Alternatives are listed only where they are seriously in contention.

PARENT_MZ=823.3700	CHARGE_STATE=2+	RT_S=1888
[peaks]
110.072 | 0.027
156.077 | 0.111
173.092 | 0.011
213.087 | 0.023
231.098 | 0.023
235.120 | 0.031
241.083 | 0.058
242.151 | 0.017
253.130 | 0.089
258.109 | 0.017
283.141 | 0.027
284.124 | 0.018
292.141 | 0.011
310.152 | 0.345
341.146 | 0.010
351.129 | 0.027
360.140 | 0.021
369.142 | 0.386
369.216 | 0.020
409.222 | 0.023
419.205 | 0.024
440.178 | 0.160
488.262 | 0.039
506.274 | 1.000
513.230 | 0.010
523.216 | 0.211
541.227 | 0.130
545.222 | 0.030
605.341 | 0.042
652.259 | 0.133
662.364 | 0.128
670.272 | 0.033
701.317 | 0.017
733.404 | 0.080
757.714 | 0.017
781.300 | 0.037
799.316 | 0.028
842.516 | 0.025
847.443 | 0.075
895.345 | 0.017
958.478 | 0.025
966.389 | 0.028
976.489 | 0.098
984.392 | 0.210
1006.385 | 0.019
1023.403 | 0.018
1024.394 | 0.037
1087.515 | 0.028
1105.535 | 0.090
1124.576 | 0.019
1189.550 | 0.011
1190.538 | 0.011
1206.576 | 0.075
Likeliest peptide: [-17.0265]-QEQATEENAGVPVGPH
Certainty: 90%
Modifications: cyclisation to pyroglutamate on the N-terminus
Elemental formula: C69H104N20O27
Precursor error: -7.6 ppm
Explained intensity: 93%
Cleavages seen: 14 of 15
Taxon: Homo sapiens
Observed mass: 1644.725 Da
Stretches of unproven order: Q1-E2
Ions assigned:
y5 506.274
b3 369.142
y3 310.152
b5-H2O 523.216
b9 984.392
b4 440.178
b6-H2O 652.259
b5 541.227
y7 662.364
y1 156.077
y10 976.489
y11 1105.535
y2 253.130
y8 733.404
y9 847.443
y12 1206.576
b2 241.083
y6 605.341
b10-NH3 1024.394
b7-H2O 781.300
b6 670.272
y2-H2O 235.120
y11-H2O 1087.515
b9-H2O 966.389
b7 799.316
b3-H2O 351.129
immonium H 110.072
y10-H2O 958.478
TE internal 231.098
y4 409.222
a2 213.087
TEE internal 360.140
b10-H2O 1023.403
EQ internal 258.109
b8-H2O 895.345
y3-H2O 292.141
y12-NH3 1189.550
AT internal 173.092
a3 341.146
a5 513.230

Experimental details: Taxon: Homo sapiens. Peptides were fragmented with HCD.